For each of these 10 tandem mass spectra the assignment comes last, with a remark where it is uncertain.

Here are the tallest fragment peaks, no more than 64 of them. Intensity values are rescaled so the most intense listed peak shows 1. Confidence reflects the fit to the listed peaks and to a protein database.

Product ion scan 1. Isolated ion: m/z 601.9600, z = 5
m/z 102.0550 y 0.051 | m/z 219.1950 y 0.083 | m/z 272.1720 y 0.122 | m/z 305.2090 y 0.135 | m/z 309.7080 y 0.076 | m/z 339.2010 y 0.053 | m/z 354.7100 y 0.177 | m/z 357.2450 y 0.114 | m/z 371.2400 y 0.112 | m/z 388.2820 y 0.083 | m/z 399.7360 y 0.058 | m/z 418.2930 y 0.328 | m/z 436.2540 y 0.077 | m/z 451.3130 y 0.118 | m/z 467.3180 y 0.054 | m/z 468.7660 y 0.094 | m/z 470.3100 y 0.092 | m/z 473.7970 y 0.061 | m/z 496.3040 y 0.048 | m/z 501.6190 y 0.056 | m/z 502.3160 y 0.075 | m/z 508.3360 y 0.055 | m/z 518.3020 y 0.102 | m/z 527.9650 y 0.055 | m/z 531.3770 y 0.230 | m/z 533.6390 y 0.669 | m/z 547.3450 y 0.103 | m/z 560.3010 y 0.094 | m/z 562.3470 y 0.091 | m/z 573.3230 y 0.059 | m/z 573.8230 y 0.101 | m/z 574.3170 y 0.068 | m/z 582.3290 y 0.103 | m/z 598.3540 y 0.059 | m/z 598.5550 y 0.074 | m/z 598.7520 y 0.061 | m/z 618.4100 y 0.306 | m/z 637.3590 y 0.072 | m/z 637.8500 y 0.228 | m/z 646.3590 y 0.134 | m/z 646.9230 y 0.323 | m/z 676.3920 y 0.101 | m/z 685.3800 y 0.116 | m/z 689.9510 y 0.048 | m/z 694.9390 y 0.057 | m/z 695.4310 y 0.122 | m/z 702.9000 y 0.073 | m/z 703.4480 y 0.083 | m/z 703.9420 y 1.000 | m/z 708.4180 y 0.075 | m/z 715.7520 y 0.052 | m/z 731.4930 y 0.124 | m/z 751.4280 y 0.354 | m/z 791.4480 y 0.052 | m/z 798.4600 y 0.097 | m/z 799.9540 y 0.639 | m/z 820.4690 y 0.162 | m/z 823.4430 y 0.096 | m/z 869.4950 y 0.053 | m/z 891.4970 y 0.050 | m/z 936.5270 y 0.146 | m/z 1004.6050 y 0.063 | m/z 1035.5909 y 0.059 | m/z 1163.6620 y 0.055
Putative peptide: [+304.2054]-LLSIEK[+304.2054]NPPIQQVIDTHVVPR as its M+1 isotope (confident)
Calculated mass: 3003.7694 Da
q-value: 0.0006
From protein: Importin subunit alpha (PHATRDRAFT_29174, B7G5I4)
Position in protein: 113-133
Protein's organism: Phaeodactylum tricornutum
Ions assigned: immonium E 102.0550; y2 272.1720; int PIQ 339.2010; y6++ 354.7100; y3 371.2400; b1 418.2930; int PPIQ 436.2540; y8++ 468.7660; y4 470.3100; y9++ 518.3020; b2 531.3770; y14+++ 533.6390; int EK[+304.2054] 562.3470; y10-H2O++ 573.3230; y10-NH3++ 573.8230; y10++ 582.3290; prec-NH3^5 598.3540; prec-NH3^5 isotope 598.5550; prec-NH3^5 2nd isotope 598.7520; b3 618.4100; y11-H2O++ 637.3590; y11-NH3++ 637.8500; y11++ 646.3590; b6++ 646.9230; int EK[+304.2054]N 676.3920; b7-H2O++ 694.9390; b7-NH3++ 695.4310; y12++ 702.9000; b7++ 703.9420; y6 708.4180; y16+++ 715.7520; b4 731.4930; y13++ 751.4280; y14-NH3++ 791.4480; y14++ 799.9540; y7 823.4430; y8 936.5270; y9 1035.5909; y10 1163.6620

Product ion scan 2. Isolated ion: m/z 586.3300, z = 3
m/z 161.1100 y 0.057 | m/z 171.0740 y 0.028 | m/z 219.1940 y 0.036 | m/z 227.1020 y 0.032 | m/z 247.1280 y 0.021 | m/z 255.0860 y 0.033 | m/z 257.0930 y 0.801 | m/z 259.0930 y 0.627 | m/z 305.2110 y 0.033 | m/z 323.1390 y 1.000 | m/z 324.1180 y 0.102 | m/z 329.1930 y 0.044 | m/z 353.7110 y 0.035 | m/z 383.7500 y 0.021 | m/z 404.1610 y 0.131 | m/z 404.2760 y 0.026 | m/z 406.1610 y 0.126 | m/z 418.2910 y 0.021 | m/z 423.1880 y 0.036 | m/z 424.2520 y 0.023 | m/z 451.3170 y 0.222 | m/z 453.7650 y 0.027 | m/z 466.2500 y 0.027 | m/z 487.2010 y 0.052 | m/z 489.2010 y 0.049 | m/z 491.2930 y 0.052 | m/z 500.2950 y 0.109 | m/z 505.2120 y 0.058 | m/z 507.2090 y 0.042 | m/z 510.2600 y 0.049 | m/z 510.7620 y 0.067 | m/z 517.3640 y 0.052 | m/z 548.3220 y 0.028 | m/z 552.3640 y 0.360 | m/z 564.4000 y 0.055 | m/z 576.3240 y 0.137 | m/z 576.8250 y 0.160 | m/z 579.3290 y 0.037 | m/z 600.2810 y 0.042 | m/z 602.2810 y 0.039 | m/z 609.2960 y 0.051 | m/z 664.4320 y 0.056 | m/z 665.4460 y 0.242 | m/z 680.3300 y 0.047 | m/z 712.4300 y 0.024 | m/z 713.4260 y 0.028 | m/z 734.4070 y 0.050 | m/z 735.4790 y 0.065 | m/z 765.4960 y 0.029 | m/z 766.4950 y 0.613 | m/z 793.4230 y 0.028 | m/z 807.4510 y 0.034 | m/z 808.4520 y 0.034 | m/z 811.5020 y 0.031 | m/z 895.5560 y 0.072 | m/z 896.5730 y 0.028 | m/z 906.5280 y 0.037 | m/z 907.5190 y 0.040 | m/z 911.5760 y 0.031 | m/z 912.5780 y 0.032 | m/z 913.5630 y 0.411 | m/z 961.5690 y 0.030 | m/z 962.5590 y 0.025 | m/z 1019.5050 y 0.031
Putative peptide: [+304.2054]-VLFAPELASSYPR as its M+3 isotope (tentative)
Ions assigned: whole tag 305.2110; b1 404.2760; y9++ 510.2600; y9++ isotope 510.7620; b2 517.3640; prec-H2O+++ 579.3290; y5 609.2960; b3 664.4320; y6 680.3300; b4 735.4790; y7 793.4230; b6 961.5690; y9 1019.5050

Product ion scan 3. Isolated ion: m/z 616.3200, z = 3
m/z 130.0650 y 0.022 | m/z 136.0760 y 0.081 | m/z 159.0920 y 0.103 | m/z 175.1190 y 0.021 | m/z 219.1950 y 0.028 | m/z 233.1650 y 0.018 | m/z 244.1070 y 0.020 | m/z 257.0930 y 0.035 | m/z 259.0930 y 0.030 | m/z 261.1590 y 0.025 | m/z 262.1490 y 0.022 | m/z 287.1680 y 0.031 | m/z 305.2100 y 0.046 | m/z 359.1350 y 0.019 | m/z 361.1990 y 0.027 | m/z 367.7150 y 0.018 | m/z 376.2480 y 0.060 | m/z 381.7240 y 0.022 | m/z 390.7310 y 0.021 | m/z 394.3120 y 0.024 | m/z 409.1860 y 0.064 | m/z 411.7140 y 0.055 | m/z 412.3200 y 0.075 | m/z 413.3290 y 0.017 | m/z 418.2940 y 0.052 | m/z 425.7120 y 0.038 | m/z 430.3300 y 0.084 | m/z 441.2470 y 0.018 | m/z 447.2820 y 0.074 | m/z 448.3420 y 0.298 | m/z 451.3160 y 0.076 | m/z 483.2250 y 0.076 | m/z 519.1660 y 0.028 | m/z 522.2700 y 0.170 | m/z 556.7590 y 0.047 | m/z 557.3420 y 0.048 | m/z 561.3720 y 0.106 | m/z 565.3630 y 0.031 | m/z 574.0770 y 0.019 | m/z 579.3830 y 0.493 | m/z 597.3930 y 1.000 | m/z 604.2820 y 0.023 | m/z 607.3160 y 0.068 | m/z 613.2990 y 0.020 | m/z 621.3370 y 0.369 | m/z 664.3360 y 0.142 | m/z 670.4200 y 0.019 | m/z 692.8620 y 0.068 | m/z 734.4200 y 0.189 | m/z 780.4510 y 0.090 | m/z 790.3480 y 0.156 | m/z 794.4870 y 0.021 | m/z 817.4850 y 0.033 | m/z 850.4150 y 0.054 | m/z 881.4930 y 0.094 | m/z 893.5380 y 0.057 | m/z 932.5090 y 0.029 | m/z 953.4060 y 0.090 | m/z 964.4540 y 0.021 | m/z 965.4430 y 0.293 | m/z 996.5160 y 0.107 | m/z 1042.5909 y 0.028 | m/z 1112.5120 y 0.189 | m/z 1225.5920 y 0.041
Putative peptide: [+304.2054]-AAC[+57.0215]GWDFIVLM[+15.9949]SR as its M+1 isotope (confident)
Calculated mass: 1844.9220 Da
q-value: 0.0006
From protein: AP complex subunit sigma (PTTT1_LOCUS13760, A0A8J9X337)
Position in protein: 16-28
Protein's organism: Phaeodactylum tricornutum
Ions assigned: immonium W 159.0920; y1 175.1190; y2 262.1490; whole tag 305.2100; int GWD 359.1350; y6++ 367.7150; b1 376.2480; y3 409.1860; y7++ 441.2470; b2 447.2820; int C[+57.0215]GWD 519.1660; y4 522.2700; y5-CH4SO 557.3420; b3 607.3160; y5 621.3370; b4 664.3360; y6-CH4SO 670.4200; y6 734.4200; y7-CH4SO 817.4850; b5 850.4150; y7 881.4930; b6 965.4430; y8 996.5160; b7 1112.5120; b8 1225.5920

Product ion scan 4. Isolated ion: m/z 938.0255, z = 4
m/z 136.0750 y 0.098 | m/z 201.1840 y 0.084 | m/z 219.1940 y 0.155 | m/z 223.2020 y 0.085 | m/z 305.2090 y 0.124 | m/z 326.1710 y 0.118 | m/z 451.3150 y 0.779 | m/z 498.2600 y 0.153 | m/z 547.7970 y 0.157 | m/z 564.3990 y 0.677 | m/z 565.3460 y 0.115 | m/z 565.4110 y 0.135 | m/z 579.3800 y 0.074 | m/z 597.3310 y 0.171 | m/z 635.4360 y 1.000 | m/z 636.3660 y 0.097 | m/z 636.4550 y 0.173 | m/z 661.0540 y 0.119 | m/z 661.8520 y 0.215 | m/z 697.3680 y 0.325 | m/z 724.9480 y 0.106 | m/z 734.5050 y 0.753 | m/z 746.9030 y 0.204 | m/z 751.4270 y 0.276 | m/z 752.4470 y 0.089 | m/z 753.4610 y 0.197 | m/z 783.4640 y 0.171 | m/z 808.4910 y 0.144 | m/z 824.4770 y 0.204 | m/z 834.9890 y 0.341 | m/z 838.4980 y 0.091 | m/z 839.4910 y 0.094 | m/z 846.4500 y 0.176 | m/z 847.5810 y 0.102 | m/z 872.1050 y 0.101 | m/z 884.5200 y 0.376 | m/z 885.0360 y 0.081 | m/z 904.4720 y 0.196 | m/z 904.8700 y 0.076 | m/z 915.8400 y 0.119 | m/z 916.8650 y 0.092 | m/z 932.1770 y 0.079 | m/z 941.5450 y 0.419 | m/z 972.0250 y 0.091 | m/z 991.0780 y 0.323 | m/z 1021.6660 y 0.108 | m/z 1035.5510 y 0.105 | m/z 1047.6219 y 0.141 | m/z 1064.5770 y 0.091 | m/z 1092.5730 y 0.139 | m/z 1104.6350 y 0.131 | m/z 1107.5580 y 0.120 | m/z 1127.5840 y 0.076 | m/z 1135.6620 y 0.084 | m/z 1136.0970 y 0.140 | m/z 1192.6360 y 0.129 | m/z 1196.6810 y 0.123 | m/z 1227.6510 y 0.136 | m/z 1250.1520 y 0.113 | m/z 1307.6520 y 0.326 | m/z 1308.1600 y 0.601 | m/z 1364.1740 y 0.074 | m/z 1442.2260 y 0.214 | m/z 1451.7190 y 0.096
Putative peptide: [+304.2054]-DLFAPM[+15.9949]VVEAVQALHQGGSLDDLSSLVAIK[+304.2054] as its M+1 isotope (fairly confident)
Calculated mass: 3747.0378 Da
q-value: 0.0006
From protein: T-complex protein 1 subunit eta (PHATRDRAFT_37131, B7G279)
Position in protein: 168-197
Protein's organism: Phaeodactylum tricornutum
Ions assigned: whole tag 305.2090; y1 451.3150; y2 564.3990; y3 635.4360; y4 734.5050; b4 751.4270; y5 847.5810; y7 1021.6660; b16++ 1035.5510; b18++ 1092.5730; b19-NH3++ 1127.5840; b19++ 1136.0970; b20++ 1192.6360; b21++ 1250.1520; b22++ 1307.6520; b22++ isotope 1308.1600; b25-H2O++ 1442.2260

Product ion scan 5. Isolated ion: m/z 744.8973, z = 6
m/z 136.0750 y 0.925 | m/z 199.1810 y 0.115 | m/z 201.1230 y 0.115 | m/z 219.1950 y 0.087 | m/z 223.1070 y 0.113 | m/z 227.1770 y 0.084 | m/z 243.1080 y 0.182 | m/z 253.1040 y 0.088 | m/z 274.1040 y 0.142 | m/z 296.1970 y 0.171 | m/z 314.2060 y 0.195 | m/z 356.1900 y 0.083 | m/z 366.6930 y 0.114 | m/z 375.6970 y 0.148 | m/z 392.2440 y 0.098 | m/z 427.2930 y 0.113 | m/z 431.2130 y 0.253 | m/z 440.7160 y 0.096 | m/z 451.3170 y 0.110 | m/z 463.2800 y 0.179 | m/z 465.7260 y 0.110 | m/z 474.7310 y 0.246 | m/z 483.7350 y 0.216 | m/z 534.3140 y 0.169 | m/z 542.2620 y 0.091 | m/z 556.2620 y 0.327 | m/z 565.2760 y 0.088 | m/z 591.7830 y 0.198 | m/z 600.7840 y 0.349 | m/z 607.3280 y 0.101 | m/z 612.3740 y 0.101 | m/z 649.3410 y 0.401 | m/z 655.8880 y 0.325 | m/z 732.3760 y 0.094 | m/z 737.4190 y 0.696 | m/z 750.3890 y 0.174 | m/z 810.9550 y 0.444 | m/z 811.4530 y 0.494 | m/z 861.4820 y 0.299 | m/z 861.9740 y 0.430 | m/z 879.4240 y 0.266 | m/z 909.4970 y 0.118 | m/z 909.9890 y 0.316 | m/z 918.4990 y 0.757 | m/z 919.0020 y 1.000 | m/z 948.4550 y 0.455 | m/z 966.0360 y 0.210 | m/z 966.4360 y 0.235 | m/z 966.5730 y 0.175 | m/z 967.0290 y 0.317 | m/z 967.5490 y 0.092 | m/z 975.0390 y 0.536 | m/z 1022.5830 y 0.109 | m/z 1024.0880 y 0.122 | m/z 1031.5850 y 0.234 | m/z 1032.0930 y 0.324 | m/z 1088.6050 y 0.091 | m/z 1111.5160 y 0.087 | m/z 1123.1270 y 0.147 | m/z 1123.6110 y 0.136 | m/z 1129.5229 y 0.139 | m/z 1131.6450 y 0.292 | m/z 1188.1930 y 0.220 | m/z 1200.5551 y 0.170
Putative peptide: [+304.2054]-SAADTESYAFSADINQLLSLIINTFYSNK[+304.2054]EIFLR as its M+1 isotope (leaning) / [+304.2054]-SAADTESYAFSADIN[+0.9840]QLLSLIINTFYSNK[+304.2054]EIFLR (doubtful) / [+304.2054]-SAADTESYAFSADINQ[+0.9840]LLSLIINTFYSNK[+304.2054]EIFLR (doubtful)
Deamidation and a 13C precursor both add about 1 Da.
From protein: Histidine kinase/HSP90-like ATPase domain-containing protein (PHATRDRAFT_55230, B7GES3)
Position in protein: 2-35
Protein's organism: Phaeodactylum tricornutum
Ions assigned (first sequence): immonium Y 136.0750; int LS 201.1230; int NQ 243.1080; int SAD 274.1040; int LLS-H2O 296.1970; int LLS 314.2060; int INQ 356.1900; b1 392.2440; int LLSL 427.2930; b2 463.2800; b3 534.3140; y7++ 612.3740; b4 649.3410; y8++ 655.8880; b5-H2O 732.3760; y9++ 737.4190; b5 750.3890; y10++ 810.9550; y10++ isotope 811.4530; y11++ 861.4820; b6 879.4240; y12-H2O++ 909.4970; y12-NH3++ 909.9890; y12++ 918.4990; y12++ isotope 919.0020; b7-H2O 948.4550; y13-H2O++ 966.0360; y13++ 975.0390; y14-H2O++ 1022.5830; y14++ 1031.5850; y14++ isotope 1032.0930; y25+++ 1088.6050; b8-H2O 1111.5160; y16-NH3++ 1123.1270; b8 1129.5229; y16++ 1131.6450; y17++ 1188.1930; b9 1200.5551

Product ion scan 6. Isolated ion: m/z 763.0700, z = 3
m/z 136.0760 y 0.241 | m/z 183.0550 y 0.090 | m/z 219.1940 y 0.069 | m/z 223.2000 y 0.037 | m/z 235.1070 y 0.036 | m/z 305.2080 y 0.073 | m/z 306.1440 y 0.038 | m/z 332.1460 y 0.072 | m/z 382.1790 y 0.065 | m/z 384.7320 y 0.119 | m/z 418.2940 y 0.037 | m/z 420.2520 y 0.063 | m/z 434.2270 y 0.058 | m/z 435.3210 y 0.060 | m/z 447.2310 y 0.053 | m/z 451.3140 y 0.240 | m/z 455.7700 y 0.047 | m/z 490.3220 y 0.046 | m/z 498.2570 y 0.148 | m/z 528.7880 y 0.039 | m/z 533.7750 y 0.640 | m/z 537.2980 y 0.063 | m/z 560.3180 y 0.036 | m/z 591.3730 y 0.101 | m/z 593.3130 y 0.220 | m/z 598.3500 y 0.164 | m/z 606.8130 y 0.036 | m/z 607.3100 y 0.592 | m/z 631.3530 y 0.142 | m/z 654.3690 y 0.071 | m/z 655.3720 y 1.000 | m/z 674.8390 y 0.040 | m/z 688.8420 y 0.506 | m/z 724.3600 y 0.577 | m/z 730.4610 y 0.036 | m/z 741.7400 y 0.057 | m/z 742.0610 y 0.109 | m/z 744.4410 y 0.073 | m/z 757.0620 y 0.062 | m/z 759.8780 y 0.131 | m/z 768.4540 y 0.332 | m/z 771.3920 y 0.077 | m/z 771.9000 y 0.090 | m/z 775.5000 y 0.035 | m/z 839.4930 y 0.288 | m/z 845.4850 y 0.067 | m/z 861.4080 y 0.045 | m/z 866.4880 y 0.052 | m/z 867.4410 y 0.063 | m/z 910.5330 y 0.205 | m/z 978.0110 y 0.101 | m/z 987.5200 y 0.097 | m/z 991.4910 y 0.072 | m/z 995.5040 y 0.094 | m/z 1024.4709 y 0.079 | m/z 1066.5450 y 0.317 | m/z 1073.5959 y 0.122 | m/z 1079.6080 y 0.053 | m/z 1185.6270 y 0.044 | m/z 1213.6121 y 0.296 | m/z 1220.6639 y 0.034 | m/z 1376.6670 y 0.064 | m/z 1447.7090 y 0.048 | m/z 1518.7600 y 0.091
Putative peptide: [+304.2054]-TQEGFQAFYAAIGM[+15.9949]K[+304.2054] as its M+1 isotope (confident)
Calculated mass: 2285.1976 Da
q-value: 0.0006
From protein: Uncharacterized protein (PTTT1_LOCUS31991, A0A8J9TQY4)
Position in protein: 130-144
Protein's organism: Phaeodactylum tricornutum
Ions assigned: immonium Y 136.0760; int YA 235.1070; int YAA 306.1440; y4++ 384.7320; y5++ 420.2520; y1 451.3140; y6++ 455.7700; y7-NH3++ 528.7880; y7++ 537.2980; y3-CH4SO 591.3730; y2 598.3500; y3 655.3720; prec-NH3+++ 757.0620; y4 768.4540; y5-CH4SO 775.5000; y5 839.4930; b5 867.4410; y6 910.5330; b6 995.5040; b7 1066.5450; y7 1073.5959; b8 1213.6121; y8 1220.6639; b9 1376.6670; b10 1447.7090; b11 1518.7600

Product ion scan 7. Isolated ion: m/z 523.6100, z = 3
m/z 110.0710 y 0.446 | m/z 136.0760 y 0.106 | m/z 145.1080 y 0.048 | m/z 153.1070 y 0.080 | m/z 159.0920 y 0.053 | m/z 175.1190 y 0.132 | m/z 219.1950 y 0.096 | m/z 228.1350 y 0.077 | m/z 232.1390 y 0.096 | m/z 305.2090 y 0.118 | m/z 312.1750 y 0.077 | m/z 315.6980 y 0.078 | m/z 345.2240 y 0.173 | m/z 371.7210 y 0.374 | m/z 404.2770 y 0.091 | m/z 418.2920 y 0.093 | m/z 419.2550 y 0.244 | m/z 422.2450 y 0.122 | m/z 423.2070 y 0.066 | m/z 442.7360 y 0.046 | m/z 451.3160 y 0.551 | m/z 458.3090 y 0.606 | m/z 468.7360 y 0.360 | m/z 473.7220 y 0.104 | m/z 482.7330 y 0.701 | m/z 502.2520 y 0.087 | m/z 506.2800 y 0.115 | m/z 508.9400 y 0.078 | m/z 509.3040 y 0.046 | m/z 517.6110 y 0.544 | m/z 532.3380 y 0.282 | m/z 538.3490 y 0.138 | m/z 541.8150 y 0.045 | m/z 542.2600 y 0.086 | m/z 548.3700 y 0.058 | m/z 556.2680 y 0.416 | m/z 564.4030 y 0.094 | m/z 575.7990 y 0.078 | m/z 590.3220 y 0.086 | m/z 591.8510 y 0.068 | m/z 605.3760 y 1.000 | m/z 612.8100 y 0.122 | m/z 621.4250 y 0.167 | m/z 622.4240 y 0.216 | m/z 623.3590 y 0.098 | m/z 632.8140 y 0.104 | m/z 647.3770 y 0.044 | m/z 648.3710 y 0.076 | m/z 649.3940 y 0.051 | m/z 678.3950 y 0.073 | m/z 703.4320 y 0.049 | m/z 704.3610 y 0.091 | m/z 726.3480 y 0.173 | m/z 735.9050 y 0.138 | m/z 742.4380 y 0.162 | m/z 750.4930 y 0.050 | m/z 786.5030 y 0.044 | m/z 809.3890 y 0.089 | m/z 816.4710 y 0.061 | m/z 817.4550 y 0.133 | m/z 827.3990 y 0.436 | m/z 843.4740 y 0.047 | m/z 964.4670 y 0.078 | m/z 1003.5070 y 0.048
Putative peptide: [+304.2054]-NFGCTHFIIGR (confident)
Calculated mass: 1567.8236 Da
Mass error: -9.8 ppm
From protein: sulfate adenylyltransferase (PHATRDRAFT_42282, B7GA44)
Position in protein: 276-286
Protein's organism: Phaeodactylum tricornutum
Ions assigned: immonium H 110.0710; y1 175.1190; y2 232.1390; y3 345.2240; y6++ 371.7210; b1 419.2550; y7++ 422.2450; y4 458.3090; b6-H2O++ 473.7220; b6++ 482.7330; y9++ 502.2520; prec-H2O+++ 517.6110; b7++ 556.2680; y10++ 575.7990; y5 605.3760; b8++ 612.8100; b4 726.3480; y6 742.4380; b5-H2O 809.3890; b5 827.3990; y7 843.4740; b6 964.4670; y9 1003.5070

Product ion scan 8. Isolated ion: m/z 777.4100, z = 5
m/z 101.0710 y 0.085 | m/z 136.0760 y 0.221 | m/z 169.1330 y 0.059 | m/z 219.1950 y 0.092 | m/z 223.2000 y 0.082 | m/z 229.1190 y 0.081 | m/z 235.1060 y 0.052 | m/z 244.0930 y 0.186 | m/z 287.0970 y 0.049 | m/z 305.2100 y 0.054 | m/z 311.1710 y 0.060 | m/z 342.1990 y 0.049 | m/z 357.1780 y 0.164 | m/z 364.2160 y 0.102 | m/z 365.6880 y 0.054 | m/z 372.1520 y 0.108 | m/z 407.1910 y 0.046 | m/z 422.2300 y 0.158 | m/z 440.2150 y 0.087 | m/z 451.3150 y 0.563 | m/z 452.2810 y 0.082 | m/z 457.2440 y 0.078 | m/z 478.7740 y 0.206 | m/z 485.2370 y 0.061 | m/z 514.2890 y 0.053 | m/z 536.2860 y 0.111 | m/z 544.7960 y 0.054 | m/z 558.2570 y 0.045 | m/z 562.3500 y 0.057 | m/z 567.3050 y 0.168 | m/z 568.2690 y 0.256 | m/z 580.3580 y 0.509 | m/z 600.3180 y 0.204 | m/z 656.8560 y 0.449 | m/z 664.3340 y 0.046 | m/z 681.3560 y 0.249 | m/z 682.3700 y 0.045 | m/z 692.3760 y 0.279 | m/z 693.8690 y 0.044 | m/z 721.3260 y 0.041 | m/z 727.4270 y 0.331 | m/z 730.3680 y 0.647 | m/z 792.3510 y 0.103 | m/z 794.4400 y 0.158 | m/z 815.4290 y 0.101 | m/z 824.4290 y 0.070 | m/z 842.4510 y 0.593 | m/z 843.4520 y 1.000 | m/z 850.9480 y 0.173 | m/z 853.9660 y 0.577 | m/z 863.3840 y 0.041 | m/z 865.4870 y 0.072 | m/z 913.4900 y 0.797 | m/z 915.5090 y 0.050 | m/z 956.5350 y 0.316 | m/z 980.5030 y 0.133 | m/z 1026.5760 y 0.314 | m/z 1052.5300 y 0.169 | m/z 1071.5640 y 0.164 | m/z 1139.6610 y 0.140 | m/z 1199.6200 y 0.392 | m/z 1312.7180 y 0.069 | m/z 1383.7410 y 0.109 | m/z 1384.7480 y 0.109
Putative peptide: [+304.2054]-FDYILDQLAYTAVDNGAPVNEQLIADFEK[+304.2054] as its M+2 isotope (fairly confident) / [+304.2054]-FDYILDQLAYTAVDN[+0.9840]GAPVNEQLIADFEK[+304.2054] as its M+1 isotope (doubtful)
Deamidation and a 13C precursor both add about 1 Da.
Calculated mass: 3880.0032 Da
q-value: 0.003
Ions assigned (first sequence): immonium Q 101.0710; immonium Y 136.0760; int LD 229.1190; int AY 235.1060; int DQ 244.0930; int DNG 287.0970; whole tag 305.2100; int PVN 311.1710; int ILD 342.1990; int LDQ 357.1780; y3++ 364.2160; int NEQ 372.1520; int AYTA 407.1910; int PVNE 440.2150; y1 451.3150; b1 452.2810; y5++ 457.2440; int NEQL 485.2370; y2-H2O 562.3500; b2 567.3050; int PVNEQ 568.2690; y2 580.3580; int PVNEQL 681.3560; y3 727.4270; b3 730.3680; y4 842.4510; b4 843.4520; y12++ 853.9660; y5 913.4900; b5 956.5350; y6 1026.5760; b6 1071.5640; y7 1139.6610; b7 1199.6200; b8 1312.7180; b9 1383.7410; b9 isotope 1384.7480

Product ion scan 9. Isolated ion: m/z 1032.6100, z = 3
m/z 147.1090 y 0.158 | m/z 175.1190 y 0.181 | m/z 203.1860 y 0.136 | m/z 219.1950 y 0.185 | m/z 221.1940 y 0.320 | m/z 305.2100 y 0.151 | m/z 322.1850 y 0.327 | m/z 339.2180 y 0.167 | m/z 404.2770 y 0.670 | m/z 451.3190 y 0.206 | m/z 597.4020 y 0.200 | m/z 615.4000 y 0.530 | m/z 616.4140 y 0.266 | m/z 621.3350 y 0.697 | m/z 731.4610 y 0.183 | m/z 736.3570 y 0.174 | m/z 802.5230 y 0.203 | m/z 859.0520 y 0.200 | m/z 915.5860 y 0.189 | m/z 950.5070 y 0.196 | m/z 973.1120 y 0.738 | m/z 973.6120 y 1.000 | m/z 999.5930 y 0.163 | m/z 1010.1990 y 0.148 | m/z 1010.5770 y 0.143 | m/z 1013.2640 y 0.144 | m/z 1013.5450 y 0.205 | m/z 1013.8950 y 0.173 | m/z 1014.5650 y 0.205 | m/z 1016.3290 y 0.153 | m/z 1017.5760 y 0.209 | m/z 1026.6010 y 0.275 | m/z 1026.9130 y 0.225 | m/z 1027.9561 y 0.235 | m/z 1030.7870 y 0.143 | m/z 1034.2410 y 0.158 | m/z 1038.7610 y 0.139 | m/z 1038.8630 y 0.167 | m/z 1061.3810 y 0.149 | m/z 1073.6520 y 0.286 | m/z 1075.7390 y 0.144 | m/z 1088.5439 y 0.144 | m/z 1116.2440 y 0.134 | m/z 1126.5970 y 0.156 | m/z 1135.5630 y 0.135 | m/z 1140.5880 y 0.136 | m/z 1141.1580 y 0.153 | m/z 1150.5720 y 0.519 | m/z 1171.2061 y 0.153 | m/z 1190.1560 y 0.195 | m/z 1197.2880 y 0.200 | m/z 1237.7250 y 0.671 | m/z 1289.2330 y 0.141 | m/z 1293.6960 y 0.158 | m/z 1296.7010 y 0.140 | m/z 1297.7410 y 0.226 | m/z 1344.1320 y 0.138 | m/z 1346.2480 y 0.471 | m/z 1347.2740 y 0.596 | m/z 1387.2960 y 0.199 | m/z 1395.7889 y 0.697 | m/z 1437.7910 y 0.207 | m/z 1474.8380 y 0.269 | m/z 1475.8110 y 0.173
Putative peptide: [+304.2054]-VVIDLVVEK[+304.2054]LLDAETIDGLEFR as its M+1 isotope (confident)
Calculated mass: 3093.7787 Da
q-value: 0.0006
From protein: ATP-dependent zinc metalloprotease FtsH (ftsH, A0A6B9XNC3)
Position in protein: 590-611
Protein's organism: Phaeodactylum tricornutum
Ions assigned: y1 175.1190; whole tag 305.2100; y2 322.1850; b1 404.2770; y5 621.3350; b4 731.4610; y6 736.3570; b9++ 802.5230; b10++ 859.0520; b11++ 915.5860; y8 950.5070; b12++ 973.1120; b12++ isotope 973.6120; prec-NH3+++ 1026.6010; y10 1150.5720; b16-H2O++ 1171.2061; b17++ 1237.7250; y20++ 1296.7010; y21++ 1346.2480; b20++ 1387.2960

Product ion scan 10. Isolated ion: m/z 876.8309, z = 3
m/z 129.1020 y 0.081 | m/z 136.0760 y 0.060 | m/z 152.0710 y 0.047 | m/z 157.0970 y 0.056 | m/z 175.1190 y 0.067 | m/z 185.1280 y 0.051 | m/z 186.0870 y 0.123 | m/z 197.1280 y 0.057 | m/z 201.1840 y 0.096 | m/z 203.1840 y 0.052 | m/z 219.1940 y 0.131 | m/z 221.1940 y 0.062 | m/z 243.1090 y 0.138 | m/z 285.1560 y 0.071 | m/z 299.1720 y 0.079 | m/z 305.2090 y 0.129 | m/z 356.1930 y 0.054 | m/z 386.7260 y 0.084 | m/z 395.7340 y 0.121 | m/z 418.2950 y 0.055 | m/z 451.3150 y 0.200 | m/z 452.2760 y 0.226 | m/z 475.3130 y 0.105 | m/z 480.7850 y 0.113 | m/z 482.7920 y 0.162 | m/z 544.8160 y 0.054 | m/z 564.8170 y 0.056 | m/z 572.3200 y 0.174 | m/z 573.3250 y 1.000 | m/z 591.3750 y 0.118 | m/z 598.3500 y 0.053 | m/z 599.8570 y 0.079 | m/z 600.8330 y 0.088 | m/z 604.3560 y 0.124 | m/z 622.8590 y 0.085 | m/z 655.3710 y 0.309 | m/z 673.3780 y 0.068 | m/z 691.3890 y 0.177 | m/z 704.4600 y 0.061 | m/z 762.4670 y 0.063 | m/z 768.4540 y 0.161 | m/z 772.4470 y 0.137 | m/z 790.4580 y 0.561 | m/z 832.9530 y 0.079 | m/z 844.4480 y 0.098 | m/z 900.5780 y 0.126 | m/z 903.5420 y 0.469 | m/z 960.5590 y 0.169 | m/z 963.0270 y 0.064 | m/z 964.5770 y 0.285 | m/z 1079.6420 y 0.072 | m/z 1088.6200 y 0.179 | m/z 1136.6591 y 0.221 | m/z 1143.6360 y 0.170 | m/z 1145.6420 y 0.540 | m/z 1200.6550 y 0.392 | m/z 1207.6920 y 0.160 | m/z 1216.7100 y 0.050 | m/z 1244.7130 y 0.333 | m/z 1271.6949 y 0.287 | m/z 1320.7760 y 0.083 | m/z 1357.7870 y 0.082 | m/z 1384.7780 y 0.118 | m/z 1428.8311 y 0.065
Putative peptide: no peptide assigned

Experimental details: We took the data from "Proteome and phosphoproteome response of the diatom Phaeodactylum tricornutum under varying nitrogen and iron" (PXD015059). Sample from Phaeodactylum tricornutum. Proteins were proteolysed with trypsin. The instrument was LTQ Orbitrap Velos.